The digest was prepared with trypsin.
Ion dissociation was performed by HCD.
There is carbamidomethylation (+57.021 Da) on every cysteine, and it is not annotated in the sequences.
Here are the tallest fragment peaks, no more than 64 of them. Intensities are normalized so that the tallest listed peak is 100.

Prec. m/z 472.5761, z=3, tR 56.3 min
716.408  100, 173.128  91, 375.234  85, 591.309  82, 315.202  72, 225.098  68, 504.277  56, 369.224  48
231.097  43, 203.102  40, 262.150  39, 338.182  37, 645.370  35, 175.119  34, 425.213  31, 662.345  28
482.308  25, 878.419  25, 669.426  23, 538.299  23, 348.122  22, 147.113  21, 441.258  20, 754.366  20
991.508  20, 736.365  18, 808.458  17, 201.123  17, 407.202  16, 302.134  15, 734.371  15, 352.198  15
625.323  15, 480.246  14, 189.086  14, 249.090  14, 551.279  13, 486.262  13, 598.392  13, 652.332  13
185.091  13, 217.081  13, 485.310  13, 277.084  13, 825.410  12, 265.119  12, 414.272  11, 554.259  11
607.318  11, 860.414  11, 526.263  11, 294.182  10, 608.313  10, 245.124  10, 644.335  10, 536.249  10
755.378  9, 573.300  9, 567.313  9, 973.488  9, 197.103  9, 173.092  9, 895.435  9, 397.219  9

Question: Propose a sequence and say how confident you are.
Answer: SISHISEASELSR - 99%

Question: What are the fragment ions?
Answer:
173.128 → a2
175.119 → y1
189.086 → int(SE-CO)
197.103 → int(SH-CO)
201.123 → b2
217.081 → int(SE)
225.098 → int(SH)
245.124 → y2-NH3
262.150 → y2
338.182 → int(ISH)
375.234 → y3
397.219 → a4
407.202 → b4-H2O
425.213 → b4
486.262 → y4-H2O
504.277 → y4
538.299 → b5
573.300 → y5-H2O
591.309 → y5
607.318 → b6-H2O
644.335 → y6-H2O
662.345 → y6
736.365 → b7-H2O
754.366 → b7
825.410 → b8
860.414 → y8-H2O
878.419 → y8
973.488 → y9-H2O
991.508 → y9

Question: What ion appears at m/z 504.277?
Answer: You are looking at y4 at m/z 504.277, which corresponds to the last 4 residues (ELSR), charge 1+.

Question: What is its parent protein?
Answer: Phenylalanine 4-monooxygenase (B9G79_01815, A0A1Z3N4S2, Bdellovibrio bacteriovorus), residues 194 to 206.

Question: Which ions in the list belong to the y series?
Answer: y1, y2, y3, y4, y5, y6, y8 and y9.